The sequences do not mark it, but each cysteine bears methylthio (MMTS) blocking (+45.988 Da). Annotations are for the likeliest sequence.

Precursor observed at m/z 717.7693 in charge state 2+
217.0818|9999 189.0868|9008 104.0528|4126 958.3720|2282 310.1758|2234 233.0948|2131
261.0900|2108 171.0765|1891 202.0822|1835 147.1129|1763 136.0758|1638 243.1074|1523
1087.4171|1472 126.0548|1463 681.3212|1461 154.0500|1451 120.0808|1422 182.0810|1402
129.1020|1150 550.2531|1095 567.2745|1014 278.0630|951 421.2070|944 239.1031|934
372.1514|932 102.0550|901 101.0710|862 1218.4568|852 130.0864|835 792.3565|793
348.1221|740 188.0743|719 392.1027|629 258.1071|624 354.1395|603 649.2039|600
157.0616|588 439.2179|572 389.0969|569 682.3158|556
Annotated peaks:
* 147.1129 = y1+
* 310.1758 = y2+
* 439.2179 = y3+
* 567.2745 = y4+
* 681.3212 = y5+
* 958.3720 = y7+
* 1087.4171 = y8+
* 1218.4568 = y9+
* 217.0818 = b2+
* 348.1221 = b3+
* 129.1020 = y1-H2O+
* 130.0864 = y1-NH3+
* 421.2070 = y3-H2O+
* 550.2531 = y4-NH3+
* 792.3565 = y6-NH3+
* 189.0868 = a2+
* 233.0948 = int. EM-CO
* 243.1074 = int. QN
* 258.1071 = int. QE
* 261.0900 = int. EM
* 278.0630 = int. CQ
* 354.1395 = int. NQE-H2O
* 372.1514 = int. NQE
* 392.1027 = int. CQN
* 101.0710 = imm(Q)
* 102.0550 = imm(E)
* 104.0528 = imm(M)
* 136.0758 = imm(Y)
Peptide call: SEMECQNQEYK - 0.99
Modified residues: only the fixed ones
Formula: C56H87N15O23S3
Monoisotopic mass: 1433.5261 Da
Error: -1.5 ppm
Explained intensity: 80%
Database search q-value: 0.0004
Precursor neutral mass: 1433.524 Da

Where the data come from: Digestion was done with trypsin. MS/MS on LTQ Orbitrap Velos, fragmentation by HCD.